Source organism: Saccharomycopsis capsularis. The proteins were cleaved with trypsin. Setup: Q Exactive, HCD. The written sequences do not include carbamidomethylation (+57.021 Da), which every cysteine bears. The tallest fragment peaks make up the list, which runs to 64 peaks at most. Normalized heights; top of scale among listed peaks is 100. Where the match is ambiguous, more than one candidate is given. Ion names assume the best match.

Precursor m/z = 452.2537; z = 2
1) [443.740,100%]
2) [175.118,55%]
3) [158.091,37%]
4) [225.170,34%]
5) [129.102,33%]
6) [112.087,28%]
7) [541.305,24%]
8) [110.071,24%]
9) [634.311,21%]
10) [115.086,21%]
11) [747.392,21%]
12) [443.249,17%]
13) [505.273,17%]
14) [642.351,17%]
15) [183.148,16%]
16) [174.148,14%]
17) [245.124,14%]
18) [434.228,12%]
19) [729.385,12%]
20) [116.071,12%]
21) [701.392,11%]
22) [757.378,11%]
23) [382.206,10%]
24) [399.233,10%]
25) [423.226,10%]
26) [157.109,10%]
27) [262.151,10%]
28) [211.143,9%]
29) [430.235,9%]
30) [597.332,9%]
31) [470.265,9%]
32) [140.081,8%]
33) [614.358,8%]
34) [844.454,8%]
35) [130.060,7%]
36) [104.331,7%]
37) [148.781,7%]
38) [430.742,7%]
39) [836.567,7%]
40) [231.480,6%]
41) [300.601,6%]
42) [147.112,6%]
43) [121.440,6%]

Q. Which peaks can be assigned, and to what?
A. 112.09 imm. R-17 | 157.11 y1-18 | 158.09 y1-17 | 175.12 y1 | 245.12 y2-17 | 262.15 y2 | 382.21 b3-17 | 399.23 b3 | 434.23 y4 | 443.25 prec-18(2+) | 443.74 prec-17(2+) | 470.27 b4 | 505.27 y5 | 541.31 b5 | 614.36 a6 | 634.31 y6 | 642.35 b6 | 701.39 a7 | 729.39 b7 | 747.39 y7

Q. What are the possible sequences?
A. RLEAATSR, probability 99%